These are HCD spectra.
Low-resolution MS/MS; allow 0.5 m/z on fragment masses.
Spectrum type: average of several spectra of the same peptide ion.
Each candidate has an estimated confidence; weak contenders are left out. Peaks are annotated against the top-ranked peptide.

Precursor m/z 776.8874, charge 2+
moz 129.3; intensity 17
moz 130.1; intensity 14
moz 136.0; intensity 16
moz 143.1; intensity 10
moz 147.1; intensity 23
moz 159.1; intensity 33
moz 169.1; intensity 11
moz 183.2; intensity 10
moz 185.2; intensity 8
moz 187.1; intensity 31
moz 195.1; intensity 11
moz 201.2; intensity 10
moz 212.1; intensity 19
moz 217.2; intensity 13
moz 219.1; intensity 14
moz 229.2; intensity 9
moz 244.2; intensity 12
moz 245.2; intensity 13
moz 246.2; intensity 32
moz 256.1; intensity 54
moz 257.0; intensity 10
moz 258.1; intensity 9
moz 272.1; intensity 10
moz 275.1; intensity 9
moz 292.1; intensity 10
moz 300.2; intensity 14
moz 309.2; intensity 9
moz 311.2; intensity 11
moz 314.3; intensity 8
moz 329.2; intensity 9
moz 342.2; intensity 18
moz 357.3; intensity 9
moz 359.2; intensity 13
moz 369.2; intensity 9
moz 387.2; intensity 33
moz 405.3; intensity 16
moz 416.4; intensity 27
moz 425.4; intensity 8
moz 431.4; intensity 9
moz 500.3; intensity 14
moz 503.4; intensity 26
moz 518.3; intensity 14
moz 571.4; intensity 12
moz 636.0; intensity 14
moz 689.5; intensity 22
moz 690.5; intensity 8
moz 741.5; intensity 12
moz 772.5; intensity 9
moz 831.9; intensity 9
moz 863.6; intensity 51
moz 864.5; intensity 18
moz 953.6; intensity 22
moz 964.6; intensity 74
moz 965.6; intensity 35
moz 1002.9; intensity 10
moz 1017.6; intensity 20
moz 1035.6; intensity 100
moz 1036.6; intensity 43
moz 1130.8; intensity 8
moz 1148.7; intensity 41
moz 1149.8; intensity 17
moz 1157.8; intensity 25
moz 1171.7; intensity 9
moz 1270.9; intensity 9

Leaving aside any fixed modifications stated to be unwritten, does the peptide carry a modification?
No reportable modification.

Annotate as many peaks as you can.
147.1 -> y1, 416.4 -> y4, 503.4 -> y5, 689.5 -> y6, 863.6 -> y8, 964.6 -> y9, 1035.6 -> y10, 1148.7 -> y11, 187.1 -> b2, 405.3 -> b4, 518.3 -> b5, 229.2 -> y2-NH3, 1017.6 -> y10-H2O, 169.1 -> b2-H2O, 256.1 -> b3-H2O, 387.2 -> b4-H2O, 500.3 -> b5-H2O, 571.4 -> b6-H2O, 246.2 -> a3, 965.6 -> y9 isotope, 1036.6 -> y10 isotope, 1149.8 -> y11 isotope

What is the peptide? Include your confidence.
DASMLATSSWSGIVK, probability 99%

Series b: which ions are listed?
b2, b4 and b5.

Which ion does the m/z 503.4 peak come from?
The ion at m/z 503.4 is y5, corresponding to the last 5 residues (SGIVK), charge 1+.